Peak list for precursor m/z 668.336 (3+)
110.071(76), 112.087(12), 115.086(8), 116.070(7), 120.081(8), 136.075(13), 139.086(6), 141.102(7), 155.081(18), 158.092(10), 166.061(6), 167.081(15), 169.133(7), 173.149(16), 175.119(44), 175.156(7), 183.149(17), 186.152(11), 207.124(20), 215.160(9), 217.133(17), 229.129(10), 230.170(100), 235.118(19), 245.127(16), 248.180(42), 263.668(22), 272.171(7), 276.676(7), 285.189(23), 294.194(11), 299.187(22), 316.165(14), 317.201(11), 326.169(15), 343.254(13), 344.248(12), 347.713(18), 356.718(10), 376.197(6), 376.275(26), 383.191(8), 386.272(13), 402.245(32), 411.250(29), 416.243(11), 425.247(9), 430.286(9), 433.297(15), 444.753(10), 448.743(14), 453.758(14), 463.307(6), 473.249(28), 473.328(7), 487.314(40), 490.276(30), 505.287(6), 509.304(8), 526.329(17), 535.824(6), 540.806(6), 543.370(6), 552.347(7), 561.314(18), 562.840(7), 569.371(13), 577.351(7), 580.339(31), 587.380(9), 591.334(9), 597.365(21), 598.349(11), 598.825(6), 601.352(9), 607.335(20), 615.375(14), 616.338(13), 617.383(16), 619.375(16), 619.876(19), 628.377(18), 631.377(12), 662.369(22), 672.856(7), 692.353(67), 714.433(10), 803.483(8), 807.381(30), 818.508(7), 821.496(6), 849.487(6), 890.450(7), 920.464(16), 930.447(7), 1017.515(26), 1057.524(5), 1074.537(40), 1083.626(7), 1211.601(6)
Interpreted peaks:
m/z 175.119: y1
m/z 490.276: y4
m/z 561.314: y5
m/z 692.353: y6
m/z 807.381: y7
m/z 920.464: y8
m/z 1017.515: y9
m/z 1074.537: y10
m/z 1211.601: y11
m/z 386.272: b1
m/z 158.092: y1-NH3
m/z 229.129: y2-NH3
m/z 376.197: y3-NH3
m/z 473.249: y4-NH3
m/z 526.329: b3-H3PO4
m/z 263.668: b3-H3PO4++
m/z 597.365: b4-H3PO4
m/z 299.187: b4-H3PO4++
m/z 347.713: b5-H3PO4++
m/z 416.243: b6-H3PO4++
m/z 444.753: b7-H3PO4++
m/z 607.335: b10-H3PO4++
m/z 672.856: b11-H3PO4++
m/z 316.165: int. APF
m/z 326.169: int. PLD
m/z 383.191: int. GPLD
m/z 110.071: immonium H
m/z 112.087: immonium R-NH3
m/z 120.081: immonium F
m/z 230.170: intact tag
Ranked matches: {"[+229.1629]-RAS[+79.9663]APHGPLDMAPFAR": 0.99}
Modified residues: a TMT 6/10/11-plex tag on the N-terminus and phosphorylation on S3
Matched intensity: 45%
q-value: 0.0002
Source protein: Sesquipedalian-1 (PHETA1, Q8N4B1)
Protein's organism: Homo sapiens
Observed mass: 2001.986 Da

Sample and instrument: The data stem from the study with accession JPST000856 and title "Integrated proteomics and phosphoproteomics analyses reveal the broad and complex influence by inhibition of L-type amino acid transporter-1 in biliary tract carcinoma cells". Source species: Homo sapiens. The proteins were cleaved with trypsin. The mass spectrometer used for acquisition was Q Exactive.